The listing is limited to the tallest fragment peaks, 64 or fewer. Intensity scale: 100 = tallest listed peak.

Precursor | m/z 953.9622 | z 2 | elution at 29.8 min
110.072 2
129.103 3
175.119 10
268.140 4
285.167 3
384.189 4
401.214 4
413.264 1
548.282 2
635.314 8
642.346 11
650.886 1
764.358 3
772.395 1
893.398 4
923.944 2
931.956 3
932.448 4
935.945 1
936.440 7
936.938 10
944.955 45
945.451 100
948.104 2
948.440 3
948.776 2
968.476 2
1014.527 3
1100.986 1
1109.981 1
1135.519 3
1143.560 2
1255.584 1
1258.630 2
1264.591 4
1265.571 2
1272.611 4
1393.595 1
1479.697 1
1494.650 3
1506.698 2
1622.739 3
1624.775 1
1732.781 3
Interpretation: QRKTEELEEESFPER
Confidence in the match: confident, 99%
Chemical formula: C80H127N23O31
Calculated mass: 1905.9068 Da
Mass error: +1.6 ppm
Protein match: Thyroid hormone receptor-associated protein 3 (THRAP3, Q9Y2W1)
Position in protein: 484-498
Species: Homo sapiens
Observed mass: 1905.910 Da
Peak annotations:
ion	m/z
y_1	175.119
b_2-NH3	268.140
b_2	285.167
y_3-NH3	384.189
y_3	401.214
b_3	413.264
y_4	548.282
y_5	635.314
y_6	764.358
b_6	772.395
y_7	893.398
parent-H2O++	944.955
parent-NH3++	945.451
b_8	1014.527
y_9	1135.519
b_9	1143.560
b_10-NH3	1255.584
y_10	1264.591
b_10	1272.611
y_11	1393.595
y_12	1494.650
b_12	1506.698
y_13	1622.739
b_14	1732.781

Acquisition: The biological source of the sample is Homo sapiens. Sample details: extract: whole proteome; method: triplex SILAC (light/medium/heavy), basic reversed-phase fractionation, Q Exactive; silac mix: light lenalidomide 1 uM, medium lenalidomide 10 uM, heavy DMSO; fraction: 05. Enzymatic digestion was performed using trypsin. The data were collected using HCD fragmentation.